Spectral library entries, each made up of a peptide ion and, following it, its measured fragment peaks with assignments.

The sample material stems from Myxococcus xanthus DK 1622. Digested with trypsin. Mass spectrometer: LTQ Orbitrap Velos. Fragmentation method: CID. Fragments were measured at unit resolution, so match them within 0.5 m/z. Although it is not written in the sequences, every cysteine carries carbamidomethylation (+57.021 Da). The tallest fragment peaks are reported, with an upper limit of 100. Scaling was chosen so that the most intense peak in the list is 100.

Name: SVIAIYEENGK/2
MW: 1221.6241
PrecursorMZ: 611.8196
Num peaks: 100
187.24 4
249.11 3
253.39 4
255.39 4
258.10 3
274.27 2
300.21 11 b3
301.31 2
318.19 5 y3
341.36 2
343.41 2
353.19 9 b4-H2O
355.26 4
356.30 4
357.26 2
366.30 2
371.26 29 b4
372.20 4 b4 13C
421.29 2
426.34 2
429.33 2
437.40 2
439.40 2
447.23 14 y4
448.47 2
456.49 8
459.26 3
466.35 17 b5-H2O
472.60 2
477.46 2
478.55 5
479.57 2
484.33 35 b5
485.55 5
487.52 100
488.57 6
498.29 2
509.48 3
510.63 3
518.84 28 y9 2+
519.59 5
523.27 3
525.47 3
526.33 2
546.10 2
550.43 2
555.29 3
558.24 2
559.50 4
560.60 3
565.59 2
567.49 3
576.29 15 y5
577.36 4 y5 13C
584.40 2
589.28 3
590.35 2
593.47 3
594.43 12
595.56 4
600.59 2
601.79 2
602.48 22
603.38 10
622.42 3
629.45 2 b6-H2O
647.44 6 b6
696.55 2
705.80 4
721.42 6 y6-H2O
722.44 5
725.54 3
735.43 6
738.32 2
739.40 80 y6
740.52 15 y6 13C
751.72 3
758.74 3
776.51 6 b7
777.62 2 b7 13C
834.47 3 y7-H2O
835.43 2
852.47 29 y7
853.52 9 y7 13C
855.52 3
887.79 2
905.54 9 b8
906.57 4
923.52 24 y8
924.51 9 y8 13C
948.70 2
950.65 2
971.77 5
973.58 9
974.78 5
1019.58 7
1021.02 2
1036.59 18 y9
1037.83 7
1077.08 2
Certainty: 99%

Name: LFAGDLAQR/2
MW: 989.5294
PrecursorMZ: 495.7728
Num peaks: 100
175.21 2 y1
233.11 34 a2
234.19 4
235.25 4
243.22 2
256.33 2
261.13 36 b2
261.99 5
263.07 4
269.15 2
286.24 2
303.16 5 y2
332.15 9 b3
357.29 3
364.20 3
365.87 5
373.28 2
374.13 9 y3
375.23 3 y3 13C
379.19 2
380.20 2
381.23 4
382.16 7
383.20 4
385.42 3
389.18 5 b4
394.16 2
395.33 2
396.32 3
397.22 4
401.17 2
403.43 4
410.30 3
411.31 3
414.26 2
416.17 3
417.18 4
418.21 2
422.04 2
424.31 4
425.33 6
429.18 2
429.83 4
431.51 2
432.56 2
438.23 2
439.32 10 y8 2+
444.15 3
449.30 2
450.26 5
451.25 4
452.12 2
459.30 3
460.21 3
461.14 3
462.33 2
467.26 11
468.20 9
470.43 2
473.38 4
474.18 5
477.17 11
478.21 15
479.17 5
481.39 2
486.78 35 parent-H2O 2+
488.38 2
518.32 2
586.59 2
589.27 4
594.91 2
602.50 5
617.42 7 b6
634.42 2
640.99 2
650.36 2
656.78 8
659.36 26 y6
660.40 6
674.42 2
688.37 2 b7
705.34 2
727.40 8
728.42 4
729.48 2
730.39 100 y7
731.34 30 y7 13C
735.52 2
736.39 2
745.42 2
763.45 2
777.35 3
779.59 3
789.64 2
815.43 2
816.48 2 b8
819.32 2
834.37 3
858.56 2
877.65 5
Certainty: 99%

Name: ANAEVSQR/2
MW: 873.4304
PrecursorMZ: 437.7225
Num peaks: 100
152.17 3
157.08 3 y1-H2O
158.15 11 a2 or y1-NH3
169.00 7 b2-NH3
175.08 70 y1
176.19 7
186.05 34 b2
201.19 4
212.03 3
215.15 4
217.23 4
240.21 3 b3-NH3
255.24 4
257.13 17 b3
262.30 3
263.32 4
273.07 4
298.19 3
300.28 3
303.27 6 y2
304.10 6
305.27 5
310.24 5
311.25 5
321.44 7
323.26 13
325.14 3
327.58 3
341.28 10
342.45 4
345.29 7
349.11 3
351.17 4
358.11 29
359.24 6
362.68 4
366.10 5
367.09 6
369.12 44 b4-NH3
370.21 6 b4-NH3 13C
371.61 4
372.42 3
373.33 4
374.97 6
377.18 7
378.29 4
379.00 5
380.03 4
381.16 6
383.02 4
384.50 9
386.12 28 b4
390.26 84 y3
391.13 28 y3 13C
391.95 19
393.07 11
394.07 17
396.15 5
397.33 3
401.17 5
402.27 13 y7 2+
403.26 12
405.44 4
406.97 8
407.98 4
409.09 8
410.09 15
411.18 7
414.65 10
415.28 6
416.12 15
418.14 7
419.18 40
420.16 87
421.09 21
422.25 5
422.96 11
427.27 4
428.01 18
429.01 100 parent-H2O 2+
430.06 6
450.46 5
467.49 5
468.37 16
485.26 24 b5
486.55 5
489.30 84 y4
490.44 12 y4 13C
572.62 6
614.45 4
618.38 52 y5
619.33 11 y5 13C
631.60 3
645.51 3
659.59 11
660.71 4
689.40 80 y6
690.54 20 y6 13C
700.58 5
814.59 3
Certainty: 99%